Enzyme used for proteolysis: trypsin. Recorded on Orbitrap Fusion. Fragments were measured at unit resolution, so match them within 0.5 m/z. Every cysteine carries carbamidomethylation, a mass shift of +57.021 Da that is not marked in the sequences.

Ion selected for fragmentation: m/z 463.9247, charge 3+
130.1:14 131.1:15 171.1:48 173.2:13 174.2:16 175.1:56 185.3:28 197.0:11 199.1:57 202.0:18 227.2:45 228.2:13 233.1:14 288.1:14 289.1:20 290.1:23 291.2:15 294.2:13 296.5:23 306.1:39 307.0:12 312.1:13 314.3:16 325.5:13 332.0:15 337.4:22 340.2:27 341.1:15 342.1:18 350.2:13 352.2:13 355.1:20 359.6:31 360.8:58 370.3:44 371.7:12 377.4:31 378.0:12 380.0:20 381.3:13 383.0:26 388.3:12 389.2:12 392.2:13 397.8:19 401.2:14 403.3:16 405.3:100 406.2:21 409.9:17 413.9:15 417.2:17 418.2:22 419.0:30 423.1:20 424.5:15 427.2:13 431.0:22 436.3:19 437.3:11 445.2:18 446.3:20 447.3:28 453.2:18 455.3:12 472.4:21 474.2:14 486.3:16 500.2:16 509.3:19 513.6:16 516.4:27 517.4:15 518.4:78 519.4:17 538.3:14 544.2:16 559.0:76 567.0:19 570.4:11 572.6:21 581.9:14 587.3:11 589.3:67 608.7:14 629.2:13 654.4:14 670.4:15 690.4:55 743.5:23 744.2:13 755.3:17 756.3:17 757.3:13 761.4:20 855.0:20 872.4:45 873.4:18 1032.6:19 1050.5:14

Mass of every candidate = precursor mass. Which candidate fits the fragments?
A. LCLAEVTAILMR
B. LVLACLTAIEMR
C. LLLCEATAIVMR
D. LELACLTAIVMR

The answer is C, LLLCEATAIVMR. b and y ions matched to peaks: 5 for A, 7 for B, 15 for C and 10 for D.

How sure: 99%
Matched peaks: 175.1 -> y1 +R, 306.1 -> y2 +M, 405.3 -> y3 +V, 518.4 -> y4 +I, 589.3 -> y5 +A, 690.4 -> y6 +T, 761.4 -> y7 +A, 381.3 -> y7++, 1050.5 -> y9 +CE, 227.2 -> b2 +LL, 340.2 -> b3 +L, 629.2 -> b5 +CE, 401.2 -> b7++ +AT, 872.4 -> b8 +A, 199.1 -> a2, 500.2 -> b4 or y4-H2O, 406.2 -> y3 isotope, 519.4 -> y4 isotope, 873.4 -> b8 isotope